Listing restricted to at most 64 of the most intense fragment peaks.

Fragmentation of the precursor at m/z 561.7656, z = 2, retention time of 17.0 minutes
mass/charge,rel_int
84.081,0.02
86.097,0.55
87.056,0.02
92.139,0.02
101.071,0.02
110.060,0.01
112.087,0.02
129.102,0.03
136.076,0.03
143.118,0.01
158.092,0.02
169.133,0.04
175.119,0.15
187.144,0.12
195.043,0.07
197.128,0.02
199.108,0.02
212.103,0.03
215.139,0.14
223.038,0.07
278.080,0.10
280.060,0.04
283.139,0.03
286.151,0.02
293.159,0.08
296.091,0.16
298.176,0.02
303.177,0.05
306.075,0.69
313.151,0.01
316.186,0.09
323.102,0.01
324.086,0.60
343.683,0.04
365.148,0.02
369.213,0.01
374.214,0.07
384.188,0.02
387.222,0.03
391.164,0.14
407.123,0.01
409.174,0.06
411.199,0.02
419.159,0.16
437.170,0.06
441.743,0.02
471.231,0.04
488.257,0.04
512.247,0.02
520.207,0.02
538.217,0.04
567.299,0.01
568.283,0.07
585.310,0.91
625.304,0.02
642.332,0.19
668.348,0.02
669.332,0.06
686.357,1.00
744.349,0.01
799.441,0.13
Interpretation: C[Trioxidation]ATITPNAQR [85%]
Elemental formula: C43H75N15O18S
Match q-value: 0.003
Observed mass: 1121.517 Da
Residues the ladder does not order: C1-A2
Fragment annotation: y(6) at 686.357; y(5) at 585.310; b(3)-H2O at 306.075; b(3) at 324.086; immonium L/I at 86.097; a(3) at 296.091; b(4)-H2O at 419.159; y(1) at 175.119; int(TI) at 215.139; y(7) at 799.441; int(TI-CO) at 187.144; int(TIT) at 316.186; y(5) 2+ at 293.159; a(2) at 195.043; y(5)-NH3 at 568.283; y(3) at 374.214; b(2) at 223.038; a(4) at 409.174; b(4) at 437.170; y(6)-NH3 at 669.332; y(2) at 303.177; b(5) at 538.217; y(6) 2+ at 343.683; y(4) at 488.257; y(4)-NH3 at 471.231; int(PNA) at 283.139; int(PN) at 212.103; int(ATIT) at 387.222; y(6)-H2O at 668.348; int(TP) at 199.108; int(TI-H2O) at 197.128; b(5)-H2O at 520.207; int(TIT-H2O) at 298.176; y(1)-NH3 at 158.092; y(8)-H2O 2+ at 441.743; int(TPNA) at 384.188; immonium N at 87.056; int(PNAQ) at 411.199; immonium R-NH3 at 112.087; y(2)-NH3 at 286.151; immonium Q at 101.071; int(TPN) at 313.151

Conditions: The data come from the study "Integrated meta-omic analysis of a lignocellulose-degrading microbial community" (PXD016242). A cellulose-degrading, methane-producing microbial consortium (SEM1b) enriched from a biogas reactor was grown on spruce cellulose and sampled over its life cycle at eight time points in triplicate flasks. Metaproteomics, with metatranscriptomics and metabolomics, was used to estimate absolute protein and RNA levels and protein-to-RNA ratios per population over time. Sample conditions: organism: SEM1b microbial consortium (Ruminiclostridium thermocellum, Coprothermobacter proteolyticus, Methanothermobacter thermautotrophicus and others); material: cells from culture; medium: spruce cellulose medium; time: 23 h. The protein sample was treated with trypsin for digestion. Instrument and fragmentation method: Q Exactive, HCD.